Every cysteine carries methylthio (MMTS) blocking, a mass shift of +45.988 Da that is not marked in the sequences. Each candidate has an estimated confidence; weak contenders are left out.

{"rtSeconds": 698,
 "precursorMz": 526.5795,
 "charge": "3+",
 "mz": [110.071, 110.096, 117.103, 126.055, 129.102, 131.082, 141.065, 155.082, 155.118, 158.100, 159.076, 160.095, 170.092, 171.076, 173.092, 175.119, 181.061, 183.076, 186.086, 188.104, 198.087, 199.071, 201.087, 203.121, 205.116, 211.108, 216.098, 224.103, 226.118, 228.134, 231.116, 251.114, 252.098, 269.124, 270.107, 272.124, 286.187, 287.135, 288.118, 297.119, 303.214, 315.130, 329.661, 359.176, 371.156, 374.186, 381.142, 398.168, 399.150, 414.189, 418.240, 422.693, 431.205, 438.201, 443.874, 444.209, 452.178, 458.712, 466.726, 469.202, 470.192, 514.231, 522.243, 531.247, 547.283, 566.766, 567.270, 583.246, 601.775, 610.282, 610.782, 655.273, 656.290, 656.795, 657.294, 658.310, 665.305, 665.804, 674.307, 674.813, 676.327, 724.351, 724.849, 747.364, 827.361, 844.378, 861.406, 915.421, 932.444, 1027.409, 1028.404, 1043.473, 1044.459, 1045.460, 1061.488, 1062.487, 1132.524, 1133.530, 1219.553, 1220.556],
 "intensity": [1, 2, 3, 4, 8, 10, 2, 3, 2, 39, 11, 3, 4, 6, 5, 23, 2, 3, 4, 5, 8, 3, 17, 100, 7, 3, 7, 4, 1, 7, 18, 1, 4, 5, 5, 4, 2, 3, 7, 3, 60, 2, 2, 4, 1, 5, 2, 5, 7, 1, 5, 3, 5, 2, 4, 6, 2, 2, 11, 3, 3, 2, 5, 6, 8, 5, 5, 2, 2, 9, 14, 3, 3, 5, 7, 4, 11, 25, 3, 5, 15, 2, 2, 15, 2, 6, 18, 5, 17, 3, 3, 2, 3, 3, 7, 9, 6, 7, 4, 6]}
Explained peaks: y1 = 175.119, y2 = 303.214, y3 = 418.240, y4 = 547.283, y5 = 676.327, y6 = 747.364, y6 2+ = 374.186, y7 = 861.406, y7 2+ = 431.205, y8 = 932.444, y8 2+ = 466.726, y9 = 1061.488, y9 2+ = 531.247, y10 = 1132.524, y10 2+ = 566.766, y11 = 1219.553, y11 2+ = 610.282, y12 2+ = 674.307, b2 = 231.116, b3 = 359.176, y2-NH3 = 286.187, y5-H2O = 658.310, y5-H2O 2+ = 329.661, y7-NH3 = 844.378, y7-NH3 2+ = 422.693, y8-NH3 = 915.421, y9-H2O = 1043.473, y9-NH3 = 1044.459, y9-H2O 2+ = 522.243, y11-NH3 2+ = 601.775, y12-H2O 2+ = 665.305, y12-NH3 2+ = 665.804, a2 = 203.121, internal SA-CO = 131.082, internal SA-H2O = 141.065, internal SA = 159.076, internal AE-CO = 173.092, internal AE-H2O = 183.076, internal AN = 186.086, internal QS-CO = 188.104, internal QS-H2O = 198.087, internal AE = 201.087, internal QS = 216.098, internal VQ = 228.134, internal QSA-H2O = 269.124, internal SAE-H2O = 270.107, internal AEA = 272.124, internal QSA = 287.135, internal SAE = 288.118, internal EAN-H2O = 297.119, internal EAN = 315.130, y10 2+ M+1 = 567.270, y9-NH3 M+1 = 1045.460, y9 M+1 = 1062.487, y10 M+1 = 1133.530
Shortlist:
* MVQSAEANAEEDKR, firm, 99%
Mods: none | Theoretical neutral mass: 1576.7151 Da | Precursor mass error: +1.0 ppm | Share of listed intensity explained: 73% | Bonds covered: 12 of 13 | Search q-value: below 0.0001 | Residues the ladder does not order: M1-V2

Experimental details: Digestion of the proteins employed trypsin. Measured on Q Exactive.